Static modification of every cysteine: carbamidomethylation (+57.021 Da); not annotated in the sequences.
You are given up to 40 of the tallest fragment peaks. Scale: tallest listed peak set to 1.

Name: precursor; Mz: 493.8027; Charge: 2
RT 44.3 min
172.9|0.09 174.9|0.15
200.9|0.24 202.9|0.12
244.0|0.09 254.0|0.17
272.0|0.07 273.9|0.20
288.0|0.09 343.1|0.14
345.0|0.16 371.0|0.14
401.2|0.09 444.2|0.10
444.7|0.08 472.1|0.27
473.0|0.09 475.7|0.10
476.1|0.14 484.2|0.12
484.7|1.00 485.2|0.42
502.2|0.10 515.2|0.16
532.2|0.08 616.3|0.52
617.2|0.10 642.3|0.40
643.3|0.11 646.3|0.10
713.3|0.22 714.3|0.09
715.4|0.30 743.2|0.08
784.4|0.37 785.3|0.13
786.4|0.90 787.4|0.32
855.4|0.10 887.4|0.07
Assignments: 174.9 is y1 +R, 288.0 is y2 +L, 401.2 is y3 +L, 502.2 is y4 +T, 616.3 is y5 +N, 715.4 is y6 +V, 786.4 is y7 +A, 887.4 is y8 +T, 444.2 is y8^2, 200.9 is b2 +VT, 272.0 is b3 +A, 371.0 is b4 +V, 254.0 is b3-H2O, 172.9 is a2, 244.0 is a3, 484.7 is precursor-H2O^2, 617.2 is y5 M+1, 787.4 is y7 M+1
Matches: {"VTAVNTLLR": "99%"}
Modified residues: none; Chemical formula: C43H79N13O13; Monoisotopic mass: 985.5920 Da; Explained intensity: 55%; Backbone bonds with an ion: 8 of 8; Protein match: Large ribosomal subunit protein uL23 (rplW, B5ZYT7); Location: 53-61; Measured neutral mass: 985.591 Da; Order not fixed by the main ion series: none

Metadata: Sample source (organism): Rhizobium cf. leguminosarum. Sample conditions: material: whole cell lysate; treatment: sulfoquinovose. The sample was digested using trypsin. Spectra were acquired by CID fragmentation; the instrument was LTQ Orbitrap Elite. Fragment m/z values are accurate only to about 0.5.